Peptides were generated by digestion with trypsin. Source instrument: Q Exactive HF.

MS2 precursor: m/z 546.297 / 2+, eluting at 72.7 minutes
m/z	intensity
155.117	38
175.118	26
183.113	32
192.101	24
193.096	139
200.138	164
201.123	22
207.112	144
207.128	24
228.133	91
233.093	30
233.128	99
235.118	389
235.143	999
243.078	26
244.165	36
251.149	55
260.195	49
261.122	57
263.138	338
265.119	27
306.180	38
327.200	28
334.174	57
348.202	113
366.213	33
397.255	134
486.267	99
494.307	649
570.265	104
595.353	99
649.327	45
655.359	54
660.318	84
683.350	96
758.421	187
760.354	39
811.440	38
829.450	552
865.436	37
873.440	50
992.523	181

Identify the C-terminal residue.
Lysine (K)

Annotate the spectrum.
260.195: y2 +LK
397.255: y3 +H
494.307: y4 +P
595.353: y5 +T
758.421: y6 +Y
829.450: y7 +A
992.523: y8 +Y
263.138: b2 +VY
334.174: b3 +A
811.440: y7-H2O
235.143: a2
306.180: a3
235.118: internal PH
251.149: internal HL
265.119: internal YT
348.202: internal PHL

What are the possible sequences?
- VYAYTPHLK (0.99)